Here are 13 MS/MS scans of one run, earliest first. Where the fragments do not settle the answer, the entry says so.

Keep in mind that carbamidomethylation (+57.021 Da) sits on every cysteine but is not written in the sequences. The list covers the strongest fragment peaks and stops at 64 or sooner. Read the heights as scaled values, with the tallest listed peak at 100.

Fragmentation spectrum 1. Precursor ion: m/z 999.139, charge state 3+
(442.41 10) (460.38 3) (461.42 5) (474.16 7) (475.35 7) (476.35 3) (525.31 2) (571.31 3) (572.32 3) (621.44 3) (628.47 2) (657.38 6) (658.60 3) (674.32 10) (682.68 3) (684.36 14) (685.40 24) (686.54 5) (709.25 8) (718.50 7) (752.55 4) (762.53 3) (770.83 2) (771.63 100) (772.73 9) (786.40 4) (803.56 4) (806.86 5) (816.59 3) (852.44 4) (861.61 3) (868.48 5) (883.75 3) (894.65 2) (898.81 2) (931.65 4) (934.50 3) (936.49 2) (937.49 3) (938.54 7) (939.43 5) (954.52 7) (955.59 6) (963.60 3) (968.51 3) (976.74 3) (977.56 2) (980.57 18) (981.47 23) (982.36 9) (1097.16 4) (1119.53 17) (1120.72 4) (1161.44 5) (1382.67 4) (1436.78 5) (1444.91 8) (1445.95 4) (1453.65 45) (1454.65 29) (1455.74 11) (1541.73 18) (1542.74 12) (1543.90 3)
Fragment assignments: 674.32 (y6), 1119.53 (y10), 1541.73 (y14), 771.63 (y14(2+)), 806.86 (y15(2+)), 936.49 (b9), 1382.67 (b13), 1453.65 (b14), 938.54 (b18(2+)), 657.38 (y6-17), 786.40 (y7-17), 1120.72 (y10+i), 1454.65 (b14+i), 1542.74 (y14+i)
Sequence: SVEPHTTPSEDTTAPPEVSTQEPVTETK with an M+1 precursor [good]
Mods: none; Elemental formula: C126H200N32O52; Protein match: Uncharacterized protein (MXAN_0656, Q1DEJ9); Residues: 93-120; Taxon: Myxococcus xanthus; Residues whose order the peaks leave open: S1-S9, E10-T13, P15-V18, S19-E22, P23-K28

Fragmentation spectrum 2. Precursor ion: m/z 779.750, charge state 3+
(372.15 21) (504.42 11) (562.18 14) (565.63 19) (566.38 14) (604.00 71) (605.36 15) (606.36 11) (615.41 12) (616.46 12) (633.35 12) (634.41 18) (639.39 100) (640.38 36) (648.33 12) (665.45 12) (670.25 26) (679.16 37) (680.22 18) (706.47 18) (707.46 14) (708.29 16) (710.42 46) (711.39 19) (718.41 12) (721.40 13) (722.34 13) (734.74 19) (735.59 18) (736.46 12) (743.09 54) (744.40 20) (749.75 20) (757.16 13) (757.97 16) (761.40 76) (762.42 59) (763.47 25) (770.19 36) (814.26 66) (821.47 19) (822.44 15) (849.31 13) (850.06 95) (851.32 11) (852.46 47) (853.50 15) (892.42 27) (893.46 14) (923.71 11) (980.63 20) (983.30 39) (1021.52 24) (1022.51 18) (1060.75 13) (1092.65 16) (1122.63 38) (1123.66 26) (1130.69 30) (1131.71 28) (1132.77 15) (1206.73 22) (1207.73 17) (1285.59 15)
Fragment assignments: 372.15 (y4), 639.39 (y7), 710.42 (y8), 852.46 (y10), 980.63 (y12), 1206.73 (y14), 604.00 (y14(2+)), 634.41 (b6), 721.40 (b7), 1130.69 (b11), 679.16 (b13(2+)), 743.09 (b15(2+)), 814.26 (b17(2+)), 849.31 (b18(2+)), 983.30 (b21(2+)), 605.36 (b12-18(2+)), 640.38 (y7+i), 711.39 (y8+i), 853.50 (y10+i), 1207.73 (y14+i)
Sequence: KEPHAASPIQAPEGAAAAPVAPAGK with an M+1 precursor [fair]; or KEPHAASPIQ[+0.9840]APEGAAAAPVAPAGK [speculative]
Protein match: Lipoprotein (MXAN_5315, Q1D1K7); Residues: 68-92; Taxon: Myxococcus xanthus

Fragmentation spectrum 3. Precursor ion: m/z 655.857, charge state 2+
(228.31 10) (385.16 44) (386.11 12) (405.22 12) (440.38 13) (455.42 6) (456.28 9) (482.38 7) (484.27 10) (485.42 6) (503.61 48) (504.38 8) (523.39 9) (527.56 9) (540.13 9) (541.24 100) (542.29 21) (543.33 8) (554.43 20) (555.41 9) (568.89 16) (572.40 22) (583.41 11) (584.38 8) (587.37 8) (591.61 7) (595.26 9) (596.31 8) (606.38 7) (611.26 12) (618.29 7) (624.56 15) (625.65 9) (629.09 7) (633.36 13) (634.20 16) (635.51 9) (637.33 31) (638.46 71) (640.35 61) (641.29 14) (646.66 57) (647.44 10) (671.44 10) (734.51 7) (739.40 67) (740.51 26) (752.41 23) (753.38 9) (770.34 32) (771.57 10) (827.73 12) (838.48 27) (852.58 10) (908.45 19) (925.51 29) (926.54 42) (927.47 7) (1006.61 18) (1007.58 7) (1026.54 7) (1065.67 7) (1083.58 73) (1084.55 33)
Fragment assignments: 385.16 (y3), 484.27 (y4), 541.24 (y5), 640.35 (y6), 739.40 (y7), 838.48 (y8), 925.51 (y9), 1026.54 (y10), 1083.58 (y11), 606.38 (y12(2+)), 572.40 (b6), 671.44 (b7), 770.34 (b8), 926.54 (b10), 1065.67 (y11-18), 456.28 (b5-17), 752.41 (b8-18), 908.45 (y9-17 or b10-18), 646.66 (p-18(2+)), 542.29 (y5+i), 641.29 (y6+i), 740.51 (y7+i), 927.47 (b10+i), 1084.55 (y11+i)
Sequence: VQGTSVVVGVTQH [firm]
Mods: none; Elemental formula: C56H95N17O19; Protein match: Glycine cleavage system H protein (gcvH, Q1D7X3); Residues: 20-32; Taxon: Myxococcus xanthus; Residues whose order the peaks leave open: T11-H13

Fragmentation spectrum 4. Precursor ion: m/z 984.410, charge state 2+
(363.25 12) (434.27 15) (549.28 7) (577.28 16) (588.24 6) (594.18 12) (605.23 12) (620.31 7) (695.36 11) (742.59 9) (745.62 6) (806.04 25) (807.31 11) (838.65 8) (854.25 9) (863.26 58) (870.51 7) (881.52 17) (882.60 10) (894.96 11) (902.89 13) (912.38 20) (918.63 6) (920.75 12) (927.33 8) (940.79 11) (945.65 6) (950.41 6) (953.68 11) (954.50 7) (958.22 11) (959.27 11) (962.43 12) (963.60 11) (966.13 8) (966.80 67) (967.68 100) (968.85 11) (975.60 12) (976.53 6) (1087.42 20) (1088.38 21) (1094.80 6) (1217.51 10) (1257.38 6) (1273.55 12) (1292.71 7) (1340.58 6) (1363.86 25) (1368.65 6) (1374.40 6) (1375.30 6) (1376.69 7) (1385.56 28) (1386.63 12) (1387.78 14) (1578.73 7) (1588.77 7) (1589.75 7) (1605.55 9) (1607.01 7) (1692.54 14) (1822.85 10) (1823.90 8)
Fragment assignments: 363.25 (y3), 434.27 (y4), 594.18 (y5), 695.36 (y6), 881.52 (y7), 1217.51 (y10), 1385.56 (y12), 806.04 (y15(2+)), 863.26 (y16(2+)), 927.33 (y17(2+)), 1087.42 (b11), 1273.55 (b12), 1605.55 (b15), 1692.54 (b16), 577.28 (y5-17), 1368.65 (y12-17), 975.60 (p-18(2+)), 882.60 (y7+i), 1386.63 (y12+i)
Sequence: NENGPAPAGQEWTCASEK and a sodium ion in place of a proton (+21.982 Da), position not fixed by the fragments [good]
Protein match: Lipoprotein (MXAN_6574, Q1CY27); Residues: 112-129; Taxon: Myxococcus xanthus

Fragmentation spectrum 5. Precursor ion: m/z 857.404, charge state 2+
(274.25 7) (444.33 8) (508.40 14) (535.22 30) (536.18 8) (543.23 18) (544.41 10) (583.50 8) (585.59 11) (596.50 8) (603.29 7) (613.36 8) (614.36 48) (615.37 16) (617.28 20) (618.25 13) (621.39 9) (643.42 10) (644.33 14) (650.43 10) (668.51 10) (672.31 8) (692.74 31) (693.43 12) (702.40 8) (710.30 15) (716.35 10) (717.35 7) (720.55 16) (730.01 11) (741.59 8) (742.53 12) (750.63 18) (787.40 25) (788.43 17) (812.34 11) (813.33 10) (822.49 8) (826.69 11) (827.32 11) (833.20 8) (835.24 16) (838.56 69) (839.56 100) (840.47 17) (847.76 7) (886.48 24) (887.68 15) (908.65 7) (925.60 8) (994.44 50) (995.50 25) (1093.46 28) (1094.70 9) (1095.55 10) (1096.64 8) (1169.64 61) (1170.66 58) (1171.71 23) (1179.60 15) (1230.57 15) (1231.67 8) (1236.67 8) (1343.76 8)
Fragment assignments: 535.22 (y5), 650.43 (y6), 994.44 (y9), 1093.46 (y10), 1230.57 (y11), 1343.76 (y12), 672.31 (y12(2+)), 730.01 (y13(2+)), 621.39 (b6), 1179.60 (b11), 1236.67 (b12), 603.29 (b6-18), 702.40 (b7-18), 536.18 (y5+i), 995.50 (y9+i), 1231.67 (y11+i)
Sequence: SPADLHVMNVDGSESR [firm]
Mods: none; Elemental formula: C69H112N22O27S; Protein match: Peptidase, S9C (Acylaminoacyl-peptidase) subfamily (MXAN_6601, Q1CY03); Residues: 440-455; Taxon: Myxococcus xanthus; Residues whose order the peaks leave open: S1-A3, M8-V10, S13-R16

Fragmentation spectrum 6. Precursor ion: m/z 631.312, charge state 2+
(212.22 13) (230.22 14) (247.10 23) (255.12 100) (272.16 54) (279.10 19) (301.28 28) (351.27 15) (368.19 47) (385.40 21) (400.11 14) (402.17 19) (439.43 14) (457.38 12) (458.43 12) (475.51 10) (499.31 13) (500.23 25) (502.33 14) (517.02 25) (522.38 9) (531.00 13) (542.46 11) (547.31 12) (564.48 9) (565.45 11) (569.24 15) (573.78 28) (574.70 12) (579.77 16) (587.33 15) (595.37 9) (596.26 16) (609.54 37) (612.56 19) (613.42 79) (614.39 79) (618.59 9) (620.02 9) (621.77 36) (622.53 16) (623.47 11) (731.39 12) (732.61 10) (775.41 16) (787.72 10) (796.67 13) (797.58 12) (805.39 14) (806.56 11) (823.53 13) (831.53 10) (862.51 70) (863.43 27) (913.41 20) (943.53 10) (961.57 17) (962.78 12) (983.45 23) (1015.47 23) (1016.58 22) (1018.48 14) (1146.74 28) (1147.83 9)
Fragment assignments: 385.40 (y3), 499.31 (y4), 612.56 (y5), 775.41 (y6), 862.51 (y7), 961.57 (y8), 517.02 (y9(2+)), 230.22 (b2), 301.28 (b3), 400.11 (b4), 212.22 (b2-18), 863.43 (y7+i)
Sequence: NDAVSYINTHK [firm]
Mods: none; Elemental formula: C54H84N16O19; Protein match: Acyl carrier protein (acpP, Q1D342); Residues: 69-79; Taxon: Myxococcus xanthus; Residues whose order the peaks leave open: N1-D2, T9-K11

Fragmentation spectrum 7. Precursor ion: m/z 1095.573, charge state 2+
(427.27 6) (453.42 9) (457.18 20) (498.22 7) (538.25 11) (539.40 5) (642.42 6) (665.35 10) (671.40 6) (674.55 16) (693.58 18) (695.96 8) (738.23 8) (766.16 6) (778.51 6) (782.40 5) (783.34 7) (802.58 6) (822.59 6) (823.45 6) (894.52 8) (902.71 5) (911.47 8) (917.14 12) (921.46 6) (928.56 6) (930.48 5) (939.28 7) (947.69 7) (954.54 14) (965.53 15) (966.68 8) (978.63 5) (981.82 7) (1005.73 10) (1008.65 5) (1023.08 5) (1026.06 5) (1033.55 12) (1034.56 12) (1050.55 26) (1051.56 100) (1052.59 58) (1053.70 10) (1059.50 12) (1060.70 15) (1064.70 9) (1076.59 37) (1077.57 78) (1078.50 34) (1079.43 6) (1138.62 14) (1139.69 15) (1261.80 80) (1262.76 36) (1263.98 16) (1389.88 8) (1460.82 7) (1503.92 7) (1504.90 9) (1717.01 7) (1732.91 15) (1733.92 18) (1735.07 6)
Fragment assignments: 457.18 (y4), 671.40 (y6), 954.54 (y8), 1051.56 (y9), 1261.80 (y11), 1389.88 (y12), 1503.92 (y13), 917.14 (y17(2+)), 928.56 (b9), 1138.62 (b11), 1732.91 (b16), 1033.55 (y9-18), 1034.56 (y9-17), 782.40 (b8-18), 783.34 (b8-17), 911.47 (b9-17), 1052.59 (y9+i), 1262.76 (y11+i), 1733.92 (b16+i)
Sequence: NIEGGNTNKPLPPWTLPANR with an M+1 precursor [good]
Mods: none; Elemental formula: C97H153N29O29; Protein match: Lipoprotein (MXAN_6622, Q1CXY3); Residues: 56-75; Taxon: Myxococcus xanthus; Residues whose order the peaks leave open: N1-E3, G4-T7, P10-L11, P13-W14, T15-L16, P17-R20

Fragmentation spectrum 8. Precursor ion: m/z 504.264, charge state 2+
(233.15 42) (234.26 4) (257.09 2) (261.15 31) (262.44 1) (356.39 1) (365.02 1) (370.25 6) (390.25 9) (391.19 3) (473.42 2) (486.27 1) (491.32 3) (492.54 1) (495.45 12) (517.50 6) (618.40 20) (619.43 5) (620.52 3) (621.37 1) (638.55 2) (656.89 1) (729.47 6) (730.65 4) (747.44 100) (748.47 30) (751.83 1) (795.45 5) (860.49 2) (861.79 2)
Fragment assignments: 370.25 (y3), 618.40 (y5), 747.44 (y6), 860.49 (y7), 261.15 (b2), 390.25 (b3), 491.32 (b4), 638.55 (b5), 729.47 (y6-18), 473.42 (b4-18), 233.15 (a2), 495.45 (p-18(2+)), 391.19 (b3+i), 619.43 (y5+i), 748.47 (y6+i)
Sequence: FIETFLTH [firm]
Mods: none; Elemental formula: C49H70N10O13; Protein match: Superoxide dismutase (sodB, Q1D2Y6); Residues: 173-180; Taxon: Myxococcus xanthus; Residues whose order the peaks leave open: L6-H8

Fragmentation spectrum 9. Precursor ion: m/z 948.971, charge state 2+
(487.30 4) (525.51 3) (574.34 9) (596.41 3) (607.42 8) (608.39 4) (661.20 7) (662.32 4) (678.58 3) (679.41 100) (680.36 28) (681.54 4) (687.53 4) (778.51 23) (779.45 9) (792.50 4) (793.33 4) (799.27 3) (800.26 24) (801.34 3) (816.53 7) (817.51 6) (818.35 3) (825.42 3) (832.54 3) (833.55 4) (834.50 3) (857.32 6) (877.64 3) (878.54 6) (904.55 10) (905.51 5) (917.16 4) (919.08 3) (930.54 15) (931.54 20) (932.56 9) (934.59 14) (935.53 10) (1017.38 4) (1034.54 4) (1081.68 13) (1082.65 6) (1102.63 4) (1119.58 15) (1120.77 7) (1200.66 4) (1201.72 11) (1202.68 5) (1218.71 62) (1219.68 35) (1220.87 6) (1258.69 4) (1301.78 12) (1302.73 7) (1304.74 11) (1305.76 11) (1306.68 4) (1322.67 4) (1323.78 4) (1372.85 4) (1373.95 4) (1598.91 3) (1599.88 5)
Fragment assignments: 679.41 (y6), 778.51 (y7), 877.64 (y8), 934.59 (y9), 1081.68 (y10), 1301.78 (y12), 1598.91 (y15), 800.26 (y15(2+)), 596.41 (b6), 816.53 (b8), 1119.58 (b11), 1218.71 (b12), 904.55 (y17-18(2+)), 1102.63 (b11-17), 1200.66 (b12-18), 1201.72 (b12-17), 680.36 (y6+i), 779.45 (y7+i), 935.53 (y9+i), 1082.65 (y10+i), 1120.77 (b11+i), 1202.68 (b12-17+i), 1219.68 (b12+i), 1302.73 (y12+i)
Sequence: AINPEAGYFGVVPGTNYK [firm]
Mods: none; Elemental formula: C88H129N21O26; Protein match: Phosphoenolpyruvate carboxykinase [GTP] (pckG, Q1DCV2); Residues: 302-319; Taxon: Myxococcus xanthus; Residues whose order the peaks leave open: A1-N3, P4-A6, G7-Y8, P13-K18

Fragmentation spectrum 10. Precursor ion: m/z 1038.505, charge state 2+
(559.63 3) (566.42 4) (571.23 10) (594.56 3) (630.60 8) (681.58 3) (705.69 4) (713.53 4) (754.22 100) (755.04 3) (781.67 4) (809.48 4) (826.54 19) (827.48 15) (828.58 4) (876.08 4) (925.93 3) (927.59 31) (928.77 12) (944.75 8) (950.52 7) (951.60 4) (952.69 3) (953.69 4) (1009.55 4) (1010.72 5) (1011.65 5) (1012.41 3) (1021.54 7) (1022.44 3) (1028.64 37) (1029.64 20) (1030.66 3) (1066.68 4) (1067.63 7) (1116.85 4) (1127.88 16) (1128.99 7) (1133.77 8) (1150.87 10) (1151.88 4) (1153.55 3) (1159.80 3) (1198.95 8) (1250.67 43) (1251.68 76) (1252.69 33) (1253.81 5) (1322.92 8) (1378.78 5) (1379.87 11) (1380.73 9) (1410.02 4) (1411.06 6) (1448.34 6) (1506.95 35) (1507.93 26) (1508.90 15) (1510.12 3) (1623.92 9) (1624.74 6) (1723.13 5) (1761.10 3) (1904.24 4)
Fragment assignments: 566.42 (y4), 1009.55 (y9), 1066.68 (y10), 1153.55 (y11), 1250.67 (y12), 754.22 (y15(2+)), 826.54 (b8), 1010.72 (b10), 1067.63 (b11), 809.48 (b8-17), 1623.92 (b17-18)
Sequence: LQIVDEGAPSGGPSSDMFLR [firm]
Mods: none; Elemental formula: C89H142N24O31S; Protein match: Porin (MXAN_5855, Q1D031); Residues: 64-83; Taxon: Myxococcus xanthus; Residues whose order the peaks leave open: L1-D5, E6-A8, G12-D16, M17-R20

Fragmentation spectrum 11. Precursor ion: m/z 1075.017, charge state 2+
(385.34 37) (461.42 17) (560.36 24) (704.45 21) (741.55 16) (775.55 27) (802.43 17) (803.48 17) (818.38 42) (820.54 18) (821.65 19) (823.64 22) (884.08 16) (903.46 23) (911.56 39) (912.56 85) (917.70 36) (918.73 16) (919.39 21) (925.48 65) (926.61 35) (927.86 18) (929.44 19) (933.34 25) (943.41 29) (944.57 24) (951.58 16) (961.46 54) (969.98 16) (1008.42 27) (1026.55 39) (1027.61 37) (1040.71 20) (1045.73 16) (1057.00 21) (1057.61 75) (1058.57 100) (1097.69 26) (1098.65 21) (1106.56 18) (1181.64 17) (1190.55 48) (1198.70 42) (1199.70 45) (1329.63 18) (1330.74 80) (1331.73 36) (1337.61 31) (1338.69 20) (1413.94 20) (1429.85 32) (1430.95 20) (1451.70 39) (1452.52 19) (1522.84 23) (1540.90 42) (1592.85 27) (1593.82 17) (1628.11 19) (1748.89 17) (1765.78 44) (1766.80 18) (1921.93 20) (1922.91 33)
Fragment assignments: 385.34 (y3), 911.56 (y8), 1026.55 (y9), 1097.69 (y10), 1198.70 (y11), 1329.63 (y12), 917.70 (y16(2+)), 961.46 (y17(2+)), 820.54 (b8), 951.58 (b9), 1181.64 (y11-17), 704.45 (b7-17), 802.43 (b8-18), 933.34 (b9-18), 1106.56 (b11-17), 1098.65 (y10+i)
Sequence: NGGSQ[+0.9840]LYVMTADGNNQLPLR [speculative]; or N[+0.9840]GGSQLYVMTADGNNQLPLR [speculative]; or NGGSQLYVMTADGNNQ[+0.9840]LPLR [speculative]; or NGGSQLYVMTADGNN[+0.9840]QLPLR [speculative]

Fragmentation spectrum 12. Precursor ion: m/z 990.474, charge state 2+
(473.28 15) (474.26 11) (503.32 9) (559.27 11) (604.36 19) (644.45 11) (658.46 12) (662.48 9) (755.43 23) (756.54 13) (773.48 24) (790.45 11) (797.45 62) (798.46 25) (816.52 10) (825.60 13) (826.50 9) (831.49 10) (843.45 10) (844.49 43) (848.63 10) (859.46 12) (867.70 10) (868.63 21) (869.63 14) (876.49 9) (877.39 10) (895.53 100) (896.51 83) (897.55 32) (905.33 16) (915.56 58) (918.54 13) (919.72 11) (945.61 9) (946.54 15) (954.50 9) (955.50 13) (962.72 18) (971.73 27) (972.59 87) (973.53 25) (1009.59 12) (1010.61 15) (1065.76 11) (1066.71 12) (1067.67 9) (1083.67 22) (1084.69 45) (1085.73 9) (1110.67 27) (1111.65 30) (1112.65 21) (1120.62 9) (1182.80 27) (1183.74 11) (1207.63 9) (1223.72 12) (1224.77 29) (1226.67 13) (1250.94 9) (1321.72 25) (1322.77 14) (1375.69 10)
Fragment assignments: 503.32 (y4), 604.36 (y5), 831.49 (y7), 918.54 (y8), 1120.62 (y10), 1207.63 (y11), 876.49 (y16(2+)), 559.27 (b5), 658.46 (b6), 773.48 (b7), 755.43 (b7-18), 843.45 (b8-17), 756.54 (b7-18+i)
Sequence: DLTDNVN[+0.9840]SMASNLTTQVR [tentative]; or DLTDNVNSMASNLTTQVR with an M+1 precursor [speculative]; or DLTDN[+0.9840]VNSMASNLTTQVR [speculative]
Protein match: histidine kinase (MXAN_0712, Q1DEE3); Residues: 848-865; Taxon: Myxococcus xanthus

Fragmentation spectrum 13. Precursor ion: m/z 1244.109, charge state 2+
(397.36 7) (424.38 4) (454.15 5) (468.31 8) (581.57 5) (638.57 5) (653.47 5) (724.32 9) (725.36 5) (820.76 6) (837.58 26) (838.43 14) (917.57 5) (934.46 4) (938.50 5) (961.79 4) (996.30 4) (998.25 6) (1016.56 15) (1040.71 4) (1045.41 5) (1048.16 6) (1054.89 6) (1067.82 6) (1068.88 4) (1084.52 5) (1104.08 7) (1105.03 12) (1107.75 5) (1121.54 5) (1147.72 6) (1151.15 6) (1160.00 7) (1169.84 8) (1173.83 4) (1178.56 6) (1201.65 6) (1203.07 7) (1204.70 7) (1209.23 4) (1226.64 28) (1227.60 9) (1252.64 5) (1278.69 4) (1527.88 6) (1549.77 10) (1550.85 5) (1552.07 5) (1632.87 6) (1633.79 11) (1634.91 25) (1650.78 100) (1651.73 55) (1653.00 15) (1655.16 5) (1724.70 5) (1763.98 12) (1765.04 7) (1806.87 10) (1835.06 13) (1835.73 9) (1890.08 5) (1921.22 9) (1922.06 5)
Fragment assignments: 938.50 (y9), 1650.78 (y15), 1763.98 (y16), 1835.06 (y17), 1067.82 (y20(2+)), 653.47 (b7), 724.32 (b8), 837.58 (b9), 934.46 (b10), 1549.77 (b15), 1806.87 (b18), 1921.22 (b19), 1105.03 (b22(2+)), 1632.87 (y15-18), 1633.79 (y15-17), 917.57 (b10-17), 725.36 (b8+i), 838.43 (b9+i), 1550.85 (b15+i), 1651.73 (y15+i), 1765.04 (y16+i), 1922.06 (b19+i)
Sequence: GAQPVEAAIPFEHTTSGLNSVTFN [good]
Mods: none; Elemental formula: C110H167N29O37; Protein match: Lipoprotein (MXAN_4900, Q1D2R6); Residues: 138-161; Taxon: Myxococcus xanthus; Residues whose order the peaks leave open: G1-P4, V5-A7, F11-T15, S16-L18, S20-T22, F23-N24

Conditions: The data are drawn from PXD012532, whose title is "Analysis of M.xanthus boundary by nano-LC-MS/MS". Organism of origin: Myxococcus xanthus DK 1622. Colony cells at interaction zone scraped from CTT agar, sonicated in PBS, reduced/alkylated, filter desalted, trypsin in-solution digest, ZipTip C18; nano-LC C18 (Reprosil) 120 min gradient, LTQ Orbitrap Velos Pro, DDA top10 CID. Protease used: trypsin. Run on LTQ Orbitrap Velos, fragmented with CID. The fragment scans are low resolution (about ±0.5 m/z).